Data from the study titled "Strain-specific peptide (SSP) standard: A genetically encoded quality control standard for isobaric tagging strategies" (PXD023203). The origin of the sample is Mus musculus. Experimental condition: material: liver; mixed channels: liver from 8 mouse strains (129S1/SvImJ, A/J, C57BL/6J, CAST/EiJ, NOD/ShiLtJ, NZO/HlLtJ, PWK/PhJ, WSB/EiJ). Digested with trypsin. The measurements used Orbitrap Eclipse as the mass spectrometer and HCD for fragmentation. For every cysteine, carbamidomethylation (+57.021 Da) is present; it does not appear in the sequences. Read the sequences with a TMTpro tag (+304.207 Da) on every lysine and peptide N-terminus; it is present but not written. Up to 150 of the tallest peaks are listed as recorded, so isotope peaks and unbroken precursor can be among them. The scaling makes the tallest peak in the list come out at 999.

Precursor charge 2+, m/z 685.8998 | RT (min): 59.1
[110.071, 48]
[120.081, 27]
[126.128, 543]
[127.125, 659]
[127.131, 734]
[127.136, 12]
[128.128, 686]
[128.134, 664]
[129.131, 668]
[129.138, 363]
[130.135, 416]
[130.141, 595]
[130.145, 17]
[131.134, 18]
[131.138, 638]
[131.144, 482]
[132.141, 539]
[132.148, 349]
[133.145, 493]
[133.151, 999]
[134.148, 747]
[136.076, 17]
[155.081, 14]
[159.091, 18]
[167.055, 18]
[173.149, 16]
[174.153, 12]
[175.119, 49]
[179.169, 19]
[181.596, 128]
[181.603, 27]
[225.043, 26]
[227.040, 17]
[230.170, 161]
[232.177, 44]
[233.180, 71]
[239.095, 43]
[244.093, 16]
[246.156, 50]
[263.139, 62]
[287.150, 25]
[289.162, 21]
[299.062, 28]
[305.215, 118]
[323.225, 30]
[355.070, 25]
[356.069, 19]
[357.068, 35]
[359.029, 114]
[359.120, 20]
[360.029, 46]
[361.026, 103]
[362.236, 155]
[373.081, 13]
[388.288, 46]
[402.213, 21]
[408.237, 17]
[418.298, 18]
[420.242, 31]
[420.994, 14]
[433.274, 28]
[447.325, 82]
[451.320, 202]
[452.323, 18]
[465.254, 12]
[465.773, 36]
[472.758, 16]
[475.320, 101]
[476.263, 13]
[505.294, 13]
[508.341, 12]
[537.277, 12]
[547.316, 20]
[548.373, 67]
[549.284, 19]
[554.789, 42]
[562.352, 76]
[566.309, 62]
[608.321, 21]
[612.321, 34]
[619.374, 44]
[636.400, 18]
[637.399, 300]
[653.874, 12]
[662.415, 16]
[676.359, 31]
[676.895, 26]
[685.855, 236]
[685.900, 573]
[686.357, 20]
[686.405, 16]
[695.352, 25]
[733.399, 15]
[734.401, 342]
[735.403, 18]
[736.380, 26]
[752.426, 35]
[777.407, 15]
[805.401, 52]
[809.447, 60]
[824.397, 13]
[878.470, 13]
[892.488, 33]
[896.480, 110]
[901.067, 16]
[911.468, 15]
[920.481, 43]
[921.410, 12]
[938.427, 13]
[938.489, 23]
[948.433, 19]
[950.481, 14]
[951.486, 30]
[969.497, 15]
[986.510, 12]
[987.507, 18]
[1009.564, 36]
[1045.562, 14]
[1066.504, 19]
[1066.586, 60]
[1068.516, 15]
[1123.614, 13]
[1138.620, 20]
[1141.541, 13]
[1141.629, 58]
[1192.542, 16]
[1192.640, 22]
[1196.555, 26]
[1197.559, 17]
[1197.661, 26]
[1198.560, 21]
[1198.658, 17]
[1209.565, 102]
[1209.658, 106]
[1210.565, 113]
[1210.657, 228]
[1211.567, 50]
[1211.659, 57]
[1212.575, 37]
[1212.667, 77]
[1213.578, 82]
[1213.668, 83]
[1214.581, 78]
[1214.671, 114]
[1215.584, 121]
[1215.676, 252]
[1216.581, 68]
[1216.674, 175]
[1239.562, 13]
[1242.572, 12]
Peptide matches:
1. GISGDWK: high
Precursor error: -0.0 ppm; Share of listed intensity explained: 72%; Cleavages seen: 6 of 6; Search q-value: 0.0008; Measured neutral mass: 1369.785 Da; Stretches of unproven order: none
Peak labels: 126.128: reporter ion; 127.125: reporter ion; 127.131: reporter ion; 127.136: reporter ion; 128.128: reporter ion; 128.134: reporter ion; 129.131: reporter ion; 129.138: reporter ion; 130.135: reporter ion; 130.141: reporter ion; 130.145: reporter ion; 131.134: reporter ion; 131.138: reporter ion; 131.144: reporter ion; 132.141: reporter ion; 132.148: reporter ion; 133.145: reporter ion; 133.151: reporter ion; 134.148: reporter ion; 159.091: immonium W; 305.215: whole tag; 362.236: b1; 447.325: a2; 451.320: y1; 452.323: y1 13C; 475.320: b2; 562.352: b3; 619.374: b4; 637.399: y2; 676.895: prec-H2O++; 685.900: prec++; 686.405: prec++ 13C; 734.401: b5; 735.403: b5 13C; 752.426: y3; 809.447: y4; 878.470: y5-H2O; 892.488: a6; 896.480: y5; 920.481: b6; 1009.564: y6